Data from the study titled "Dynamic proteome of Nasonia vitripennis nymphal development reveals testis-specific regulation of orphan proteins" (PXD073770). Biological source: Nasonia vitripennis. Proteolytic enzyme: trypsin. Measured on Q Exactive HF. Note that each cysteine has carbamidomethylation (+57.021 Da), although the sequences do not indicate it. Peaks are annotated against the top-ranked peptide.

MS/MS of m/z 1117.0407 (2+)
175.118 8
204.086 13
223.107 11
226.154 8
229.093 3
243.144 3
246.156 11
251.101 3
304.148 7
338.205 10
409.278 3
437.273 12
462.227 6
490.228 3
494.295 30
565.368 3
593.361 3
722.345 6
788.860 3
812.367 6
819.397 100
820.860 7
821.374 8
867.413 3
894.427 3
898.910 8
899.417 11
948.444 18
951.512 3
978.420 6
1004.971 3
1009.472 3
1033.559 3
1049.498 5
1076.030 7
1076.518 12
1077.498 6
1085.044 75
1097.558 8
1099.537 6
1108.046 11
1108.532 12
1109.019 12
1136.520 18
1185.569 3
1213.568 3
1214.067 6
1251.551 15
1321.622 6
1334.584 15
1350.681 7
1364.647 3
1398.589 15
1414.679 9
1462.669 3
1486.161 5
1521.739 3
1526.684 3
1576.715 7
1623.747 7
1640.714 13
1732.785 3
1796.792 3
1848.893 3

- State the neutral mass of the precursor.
  2232.067 Da, which is the difference m/z − 1.00728 multiplied by 2.

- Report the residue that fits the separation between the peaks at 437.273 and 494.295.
  Peak-to-peak difference 57.022; matches glycine (G), residue mass 57.021.

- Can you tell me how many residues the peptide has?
  It has 20 residues.

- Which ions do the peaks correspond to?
  175.118 -> y_1, 246.156 -> y_2, 462.227 -> y_4, 722.345 -> y_6, 819.397 -> y_7, 948.444 -> y_8, 1049.498 -> y_9, 1136.520 -> y_10, 1251.551 -> y_11, 1398.589 -> y_12, 1526.684 -> y_13, 1640.714 -> y_14, 820.860 -> y_14^2+, 1796.792 -> y_16, 898.910 -> y_16^2+, 1004.971 -> y_18^2+, 338.205 -> b_3, 437.273 -> b_4, 494.295 -> b_5, 593.361 -> b_6, 1097.558 -> b_10, 1414.679 -> b_13, 1334.584 -> y_12-64, 1462.669 -> y_13-64, 1576.715 -> y_14-64, 788.860 -> y_14-64^2+, 1033.559 -> b_10-64, 1350.681 -> b_13-64, 409.278 -> a_4, 565.368 -> a_6, 1085.044 -> precursor-64^2+, 1108.046 -> precursor-18^2+, 1108.532 -> precursor-17^2+, 223.107 -> int YS-28, 243.144 -> int NK, 251.101 -> int YS, 899.417 -> y_16^2+ iso1

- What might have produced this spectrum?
  (-17.03)-QLIVGVNKM(+15.99)DSTEPPYSEAR
Probability correct: 99%
Alternative assignments: none in contention

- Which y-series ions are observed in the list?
  y1, y2, y4, y6, y7, y8, y9, y10, y11, y12, y13, y14, y16 and y18.

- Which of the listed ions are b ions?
  b3, b4, b5, b6, b10 and b13.

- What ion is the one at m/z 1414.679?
  At m/z 1414.679 the ion is b_13, which denotes the first 13 residues (QLIVGVNKMDSTE), charge 1+.

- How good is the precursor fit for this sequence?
  Theoretical m/z 1117.0439; mass error -2.9 ppm.